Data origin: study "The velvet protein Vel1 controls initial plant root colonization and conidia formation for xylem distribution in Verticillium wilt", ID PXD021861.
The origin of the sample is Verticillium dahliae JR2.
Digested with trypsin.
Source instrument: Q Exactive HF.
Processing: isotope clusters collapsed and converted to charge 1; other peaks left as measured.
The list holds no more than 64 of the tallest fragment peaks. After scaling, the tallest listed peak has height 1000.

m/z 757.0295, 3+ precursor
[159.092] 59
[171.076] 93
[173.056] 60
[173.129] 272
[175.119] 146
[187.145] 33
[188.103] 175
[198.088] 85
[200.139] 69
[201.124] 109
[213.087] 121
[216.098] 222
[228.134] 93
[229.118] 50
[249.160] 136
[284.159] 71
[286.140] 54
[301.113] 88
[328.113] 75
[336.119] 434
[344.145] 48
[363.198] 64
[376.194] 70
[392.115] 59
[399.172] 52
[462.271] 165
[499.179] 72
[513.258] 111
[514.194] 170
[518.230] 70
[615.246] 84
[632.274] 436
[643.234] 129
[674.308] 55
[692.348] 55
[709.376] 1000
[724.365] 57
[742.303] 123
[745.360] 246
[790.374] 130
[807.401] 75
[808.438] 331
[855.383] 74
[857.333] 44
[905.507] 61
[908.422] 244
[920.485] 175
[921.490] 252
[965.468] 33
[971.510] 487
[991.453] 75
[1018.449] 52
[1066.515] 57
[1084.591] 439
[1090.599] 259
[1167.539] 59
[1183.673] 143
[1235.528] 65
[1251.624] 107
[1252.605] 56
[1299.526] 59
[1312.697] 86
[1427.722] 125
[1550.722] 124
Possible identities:
1. NTLDPDWDEVLYVPVHSNR (90%)
Modified residues: none; Error: -6.4 ppm; Explained intensity: 46%; Bonds covered: 12 of 18; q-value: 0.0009; Stretches of unproven order: N1-T2, L3-D6, P14-V15, S17-N18
Marked peaks:
709.376	y6+
971.510	y8+
1084.591	y9+
808.438	y7+
216.098	b2+
188.103	a2+
514.194	internal-DPDW
175.119	y1+
1183.673	y10+
643.234	internal-PDWDE
1427.722	y12+
742.303	internal-PDWDEV
513.258	y4+
1312.697	y11+
198.088	b2-H2O+
328.113	internal-DPD
807.401	y13++
376.194	y3+
159.092	imm. W
692.348	y6-NH3+
344.145	internal-DEV